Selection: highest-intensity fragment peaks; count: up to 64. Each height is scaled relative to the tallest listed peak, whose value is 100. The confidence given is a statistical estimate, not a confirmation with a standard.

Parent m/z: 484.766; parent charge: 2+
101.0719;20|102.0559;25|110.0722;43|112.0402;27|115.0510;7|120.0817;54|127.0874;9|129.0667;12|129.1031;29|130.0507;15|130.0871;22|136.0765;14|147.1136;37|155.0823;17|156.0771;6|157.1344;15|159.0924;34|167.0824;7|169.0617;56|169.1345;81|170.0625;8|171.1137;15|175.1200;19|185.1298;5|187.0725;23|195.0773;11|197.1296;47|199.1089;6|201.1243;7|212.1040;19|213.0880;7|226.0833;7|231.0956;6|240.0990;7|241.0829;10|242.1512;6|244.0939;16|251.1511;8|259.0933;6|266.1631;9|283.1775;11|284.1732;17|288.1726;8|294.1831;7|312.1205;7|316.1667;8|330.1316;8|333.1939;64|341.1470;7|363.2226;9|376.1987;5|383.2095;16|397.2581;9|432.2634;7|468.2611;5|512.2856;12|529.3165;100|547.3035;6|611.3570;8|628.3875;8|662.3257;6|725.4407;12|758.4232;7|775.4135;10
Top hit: [+42.0106]-SGGPVPVWK (confidence 99%)
Modifications: acetylation on the N-terminus | Calculated monoisotopic mass: 967.5127 Da | Intensity explained: 62% | Cleavages seen: 8 of 8 | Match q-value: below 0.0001 | Neutral mass: 967.517 Da | Order not fixed by the main ion series: none
Marked peaks: 102.0559 a(1), 115.0510 GG internal, 127.0874 GP-CO internal, 129.1031 y(1)-H2O, 130.0507 b(1), 130.0871 y(1)-NH3, 147.1136 y(1), 155.0823 GP internal, 159.0924 immonium W, 169.0617 b(2)-H2O, 169.1345 PV-CO internal, 187.0725 b(2), 197.1296 PV internal, 212.1040 GGP internal, 226.0833 b(3)-H2O, 244.0939 b(3), 294.1831 PVP internal, 316.1667 y(2)-NH3, 333.1939 y(2), 341.1470 b(4), 363.2226 y(6)++, 383.2095 PVW internal, 432.2634 y(3), 512.2856 y(4)-NH3, 529.3165 y(4), 611.3570 y(5)-NH3, 628.3875 y(5), 725.4407 y(6)

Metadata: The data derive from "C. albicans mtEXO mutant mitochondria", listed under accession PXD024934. Source species: Candida albicans. Sample conditions: material: isolated mitochondria; extract: FASP trypsin digest. Digested with trypsin. Fragmentation: HCD; instrument: LTQ Orbitrap Elite.